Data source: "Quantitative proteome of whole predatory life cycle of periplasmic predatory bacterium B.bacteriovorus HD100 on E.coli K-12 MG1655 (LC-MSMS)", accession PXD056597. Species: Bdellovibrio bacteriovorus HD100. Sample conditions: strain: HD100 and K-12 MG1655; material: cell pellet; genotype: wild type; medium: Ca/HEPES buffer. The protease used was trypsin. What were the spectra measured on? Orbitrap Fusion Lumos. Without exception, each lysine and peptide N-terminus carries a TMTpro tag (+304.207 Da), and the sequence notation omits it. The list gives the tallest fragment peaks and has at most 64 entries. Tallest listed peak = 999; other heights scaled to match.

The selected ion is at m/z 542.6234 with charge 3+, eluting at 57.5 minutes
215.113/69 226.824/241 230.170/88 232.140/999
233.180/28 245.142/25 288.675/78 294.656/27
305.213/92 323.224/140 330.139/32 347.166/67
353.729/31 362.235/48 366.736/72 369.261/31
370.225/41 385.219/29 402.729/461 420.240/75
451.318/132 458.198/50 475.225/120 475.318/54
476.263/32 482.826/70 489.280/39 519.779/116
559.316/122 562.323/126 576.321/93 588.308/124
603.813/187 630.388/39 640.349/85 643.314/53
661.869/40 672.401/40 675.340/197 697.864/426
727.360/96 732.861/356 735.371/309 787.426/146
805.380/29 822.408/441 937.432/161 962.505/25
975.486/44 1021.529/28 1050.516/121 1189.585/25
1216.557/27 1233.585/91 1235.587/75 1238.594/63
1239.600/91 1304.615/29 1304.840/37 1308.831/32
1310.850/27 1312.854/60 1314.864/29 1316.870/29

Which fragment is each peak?
y2 +GR: 232.140
y3 +D: 347.166
y4 +Q: 475.225
y5 +L: 588.308
y5^2: 294.656
y6 +S: 675.340
y7 +F: 822.408
y8 +D: 937.432
y9 +L: 1050.516
y10^2 +R: 603.813
b1 +D: 420.240
b2^2 +R: 288.675
b4^2 +LD: 402.729
b5^2 +F: 476.263
b6^2 +S: 519.779
b7^2 +L: 576.321
b8^2 +Q: 640.349
b9^2 +D: 697.864
y2-17: 215.113
y3-17: 330.139
y4-17: 458.198
y7-17: 805.380
y10-17: 1189.585
b2-17: 559.316
b3-17: 672.401
b4-17: 787.426
b6-17: 1021.529
internal RLD: 385.219
intact tag: 305.213

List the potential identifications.
DRLDFSLQDGR
Probability: 99%
Other contenders: -

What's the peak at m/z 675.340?
At m/z 675.340 the ion is y6, which denotes the last 6 residues (SLQDGR), charge 1+.

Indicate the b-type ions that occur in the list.
b1, b2, b4, b5, b6, b7, b8 and b9.

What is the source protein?
Uncharacterized RNA methyltransferase Bd2056 (Bd2056, Q6MLF5), residues 72 to 82.

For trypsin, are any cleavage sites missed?
The chain stayed uncut after R2, which makes 1.